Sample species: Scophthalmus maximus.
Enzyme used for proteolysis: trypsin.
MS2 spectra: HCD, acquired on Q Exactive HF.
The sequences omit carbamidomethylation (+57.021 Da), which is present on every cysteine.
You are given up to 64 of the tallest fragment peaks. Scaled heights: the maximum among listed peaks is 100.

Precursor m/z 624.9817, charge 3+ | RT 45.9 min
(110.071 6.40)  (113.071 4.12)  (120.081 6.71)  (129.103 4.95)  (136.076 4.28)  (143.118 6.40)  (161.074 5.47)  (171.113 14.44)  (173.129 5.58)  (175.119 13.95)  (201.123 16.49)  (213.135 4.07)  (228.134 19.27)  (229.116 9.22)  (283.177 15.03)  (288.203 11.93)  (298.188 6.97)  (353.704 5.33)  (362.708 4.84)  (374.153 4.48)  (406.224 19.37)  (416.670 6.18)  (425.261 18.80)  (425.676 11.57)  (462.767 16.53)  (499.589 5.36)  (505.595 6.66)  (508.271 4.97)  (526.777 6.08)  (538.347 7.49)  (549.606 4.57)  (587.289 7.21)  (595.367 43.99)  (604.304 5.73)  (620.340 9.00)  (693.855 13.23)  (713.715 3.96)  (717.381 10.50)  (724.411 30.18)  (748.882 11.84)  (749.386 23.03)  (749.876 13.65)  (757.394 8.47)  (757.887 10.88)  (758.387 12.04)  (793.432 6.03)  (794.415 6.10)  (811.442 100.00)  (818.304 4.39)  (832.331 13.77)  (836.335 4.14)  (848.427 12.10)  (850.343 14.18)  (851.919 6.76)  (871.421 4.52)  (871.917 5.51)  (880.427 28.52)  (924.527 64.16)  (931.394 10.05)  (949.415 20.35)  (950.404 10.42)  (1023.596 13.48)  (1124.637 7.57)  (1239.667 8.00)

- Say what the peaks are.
  y1 +R at 175.119 | y2 +L at 288.203 | y3 +H at 425.261 | y3^2 at 213.135 | y4 +L at 538.347 | y5 +G at 595.367 | y5^2 at 298.188 | y6 +E at 724.411 | y6^2 at 362.708 | y7 +S at 811.442 | y7^2 at 406.224 | y8 +L at 924.527 | y8^2 at 462.767 | y9 +V at 1023.596 | y10 +T at 1124.637 | y11 +D at 1239.667 | y11^2 at 620.340 | y12^2 +M(ox) at 693.855 | y13^2 +Q at 757.887 | y15^2 +GM at 851.919 | y16^2 +G at 880.427 | y16^3 at 587.289 | b2 +IG at 171.113 | b3 +G at 228.134 | b8 at 850.343 | b9 +V at 949.415 | y6-18^2 at 353.704 | y7-18 at 793.432 | y7-17 at 794.415 | y13-18^2 at 748.882 | y16-64^2 at 848.427 | y16-18^2 at 871.421 | y16-17^2 at 871.917 | b8-18 at 832.331 | b9-18 at 931.394 | a2 at 143.118 | int TV-28 at 173.129 | int TV at 201.123 | immonium H at 110.071 | y13^2 M+1 at 758.387

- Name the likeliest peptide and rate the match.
  - IGGMQM(ox)DTVLSEGLHLR (confident, 98%)